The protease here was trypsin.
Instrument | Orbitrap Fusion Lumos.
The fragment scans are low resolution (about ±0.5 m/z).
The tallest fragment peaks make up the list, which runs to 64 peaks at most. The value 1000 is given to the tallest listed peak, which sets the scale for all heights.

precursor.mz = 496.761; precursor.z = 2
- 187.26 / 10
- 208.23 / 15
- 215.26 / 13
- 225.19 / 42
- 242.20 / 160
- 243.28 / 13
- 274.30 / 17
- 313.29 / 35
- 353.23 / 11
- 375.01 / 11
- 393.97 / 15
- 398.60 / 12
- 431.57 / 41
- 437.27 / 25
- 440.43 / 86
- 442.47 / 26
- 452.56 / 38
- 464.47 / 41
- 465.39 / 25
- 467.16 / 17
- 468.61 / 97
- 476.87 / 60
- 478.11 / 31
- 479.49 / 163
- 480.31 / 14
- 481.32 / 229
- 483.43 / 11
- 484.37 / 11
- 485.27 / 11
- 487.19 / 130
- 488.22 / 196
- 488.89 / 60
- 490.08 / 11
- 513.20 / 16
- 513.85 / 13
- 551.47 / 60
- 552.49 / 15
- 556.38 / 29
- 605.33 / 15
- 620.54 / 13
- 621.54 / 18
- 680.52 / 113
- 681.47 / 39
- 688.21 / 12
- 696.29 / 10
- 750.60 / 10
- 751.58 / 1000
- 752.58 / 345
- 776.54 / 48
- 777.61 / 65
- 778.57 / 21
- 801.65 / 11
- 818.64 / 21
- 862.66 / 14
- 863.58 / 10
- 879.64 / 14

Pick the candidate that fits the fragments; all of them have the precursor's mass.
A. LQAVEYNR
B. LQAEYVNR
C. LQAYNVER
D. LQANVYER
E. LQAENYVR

E; LQAENYVR. In terms of matched b and y ions, the counts are 8 for A, 10 for B, 7 for C, 8 for D and 12 for E.

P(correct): 0.99
Interpreted peaks: 225.19 is b2-NH3, 242.20 is b2, 313.29 is b3, 437.27 is y3, 440.43 is y7 2+, 442.47 is b4, 488.22 is precursor-H2O 2+, 551.47 is y4, 552.49 is y4 13C, 556.38 is b5, 680.52 is y5, 681.47 is y5 13C, 751.58 is y6, 752.58 is y6 13C, 818.64 is b7